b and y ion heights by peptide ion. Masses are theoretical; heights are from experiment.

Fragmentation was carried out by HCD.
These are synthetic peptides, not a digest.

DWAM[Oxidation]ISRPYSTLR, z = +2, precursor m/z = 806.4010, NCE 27
x:175.119 | ab:26 | id:y1
x:288.203 | ab:2 | id:y2
x:302.114 | ab:7 | id:b2
x:373.151 | ab:6 | id:b3
x:446.754 | ab:3 | id:y7++
x:520.186 | ab:5 | id:b4
x:736.399 | ab:14 | id:y6
x:748.888 | ab:100 | id:y12++
x:876.403 | ab:6 | id:b7

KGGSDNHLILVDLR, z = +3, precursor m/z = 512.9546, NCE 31
x:175.119 | ab:16 | id:y1
x:288.203 | ab:52 | id:y2
x:348.657 | ab:68 | id:b7++
x:403.230 | ab:10 | id:y3
x:405.199 | ab:44 | id:b8++
x:445.204 | ab:8 | id:b5
x:461.741 | ab:18 | id:b9++
x:489.808 | ab:2 | id:y8++
x:502.298 | ab:25 | id:y4
x:518.283 | ab:8 | id:b10++
x:546.830 | ab:7 | id:y9++
x:559.247 | ab:19 | id:b6
x:615.382 | ab:71 | id:y5
x:625.330 | ab:5 | id:b12++
x:647.859 | ab:3 | id:y11++
x:676.370 | ab:7 | id:y12++
x:696.306 | ab:47 | id:b7
x:704.881 | ab:42 | id:y13++
x:728.466 | ab:100 | id:y6
x:809.390 | ab:7 | id:b8
x:841.551 | ab:29 | id:y7

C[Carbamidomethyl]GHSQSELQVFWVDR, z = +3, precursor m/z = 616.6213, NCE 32
x:175.119 | ab:22 | id:y1
x:290.146 | ab:7 | id:y2
x:329.124 | ab:1 | id:b6++
x:355.118 | ab:5 | id:b3
x:361.685 | ab:4 | id:y5++
x:389.214 | ab:26 | id:y3
x:393.645 | ab:13 | id:b7++
x:442.150 | ab:4 | id:b4
x:450.187 | ab:12 | id:b8++
x:514.217 | ab:13 | id:b9++
x:563.751 | ab:4 | id:b10++
x:570.209 | ab:12 | id:b5
x:575.294 | ab:58 | id:y4
x:657.241 | ab:9 | id:b6
x:722.362 | ab:100 | id:y5
x:786.284 | ab:60 | id:b7
x:821.430 | ab:57 | id:y6
x:899.368 | ab:29 | id:b8
x:949.489 | ab:21 | id:y7
x:1027.426 | ab:25 | id:b9
x:1062.573 | ab:4 | id:y8
x:1126.495 | ab:7 | id:b10
x:1273.563 | ab:1 | id:b11

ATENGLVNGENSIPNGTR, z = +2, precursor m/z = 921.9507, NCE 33
x:173.092 | ab:2 | id:b2
x:175.119 | ab:4 | id:y1
x:276.167 | ab:1 | id:y2
x:302.135 | ab:1 | id:b3
x:333.188 | ab:3 | id:y3
x:416.178 | ab:1 | id:b4
x:447.231 | ab:2 | id:y4
x:473.199 | ab:6 | id:b5
x:544.284 | ab:100 | id:y5
x:586.283 | ab:3 | id:b6
x:657.368 | ab:8 | id:y6
x:685.352 | ab:2 | id:b7
x:744.400 | ab:7 | id:y7
x:856.416 | ab:1 | id:b9
x:858.443 | ab:12 | id:y8
x:987.485 | ab:5 | id:y9
x:1044.507 | ab:21 | id:y10
x:1158.550 | ab:40 | id:y11
x:1257.618 | ab:27 | id:y12
x:1370.702 | ab:3 | id:y13
x:1427.724 | ab:4 | id:y14
x:1541.767 | ab:2 | id:y15

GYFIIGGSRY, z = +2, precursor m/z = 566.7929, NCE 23
x:182.081 | ab:7 | id:y1
x:221.092 | ab:10 | id:b2
x:326.674 | ab:1 | id:y6++
x:338.182 | ab:1 | id:y2
x:368.160 | ab:55 | id:b3
x:383.216 | ab:2 | id:y7++
x:425.214 | ab:2 | id:y3
x:456.751 | ab:12 | id:y8++
x:476.256 | ab:2 | id:b9++
x:481.245 | ab:49 | id:b4
x:482.236 | ab:25 | id:y4
x:539.257 | ab:100 | id:y5
x:594.329 | ab:21 | id:b5
x:651.350 | ab:6 | id:b6
x:652.341 | ab:83 | id:y6
x:708.372 | ab:1 | id:b7
x:765.425 | ab:30 | id:y7
x:912.494 | ab:12 | id:y8
x:951.505 | ab:5 | id:b9

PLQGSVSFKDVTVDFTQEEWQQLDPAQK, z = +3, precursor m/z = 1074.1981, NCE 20
x:147.113 | ab:10 | id:y1
x:275.171 | ab:10 | id:y2
x:339.203 | ab:11 | id:b3
x:443.261 | ab:100 | id:y4
x:558.288 | ab:46 | id:y5
x:582.325 | ab:7 | id:b6
x:671.372 | ab:15 | id:y6
x:737.383 | ab:12 | id:b14++
x:799.431 | ab:27 | id:y7
x:810.917 | ab:10 | id:b15++
x:861.441 | ab:7 | id:b16++
x:925.470 | ab:13 | id:b17++
x:927.489 | ab:18 | id:y8
x:931.931 | ab:7 | id:y15++
x:989.991 | ab:15 | id:b18++
x:1054.513 | ab:28 | id:b19++
x:1059.547 | ab:10 | id:b10
x:1113.569 | ab:16 | id:y9
x:1139.037 | ab:8 | id:y19++
x:1147.552 | ab:14 | id:b20++
x:1158.615 | ab:9 | id:b11
x:1211.582 | ab:9 | id:b21++
x:1242.611 | ab:12 | id:y10
x:1275.611 | ab:15 | id:b22++
x:1276.619 | ab:11 | id:y21++
x:1332.153 | ab:14 | id:b23++
x:1358.731 | ab:8 | id:b13
x:1389.667 | ab:44 | id:b24++
x:1441.696 | ab:10 | id:y25++
x:1473.758 | ab:9 | id:b14